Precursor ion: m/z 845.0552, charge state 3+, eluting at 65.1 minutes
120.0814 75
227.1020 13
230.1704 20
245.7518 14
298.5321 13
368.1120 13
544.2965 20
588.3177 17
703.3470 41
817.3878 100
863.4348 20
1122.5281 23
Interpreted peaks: y8 at 863.43 | b4 at 588.32 | b5 +D at 703.35 | b6 +N at 817.39 | b9 +FAS at 1122.53 | immonium F at 120.08 | intact tag at 230.17
Likeliest peptide: (+229.16)-AEASDNFASGMTC(+57.02)VTSGWGVTR
Conf.: low, 60%
Also possible: anything else (low, 40%)
Neutral mass: 2532.144 Da

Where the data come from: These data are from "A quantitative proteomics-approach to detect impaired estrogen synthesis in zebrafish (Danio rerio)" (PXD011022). The sample under study is from Danio rerio. Sample details: material: liver; time: 21 days exposure. Protease for the digest: trypsin. The instrument in this experiment was Q Exactive.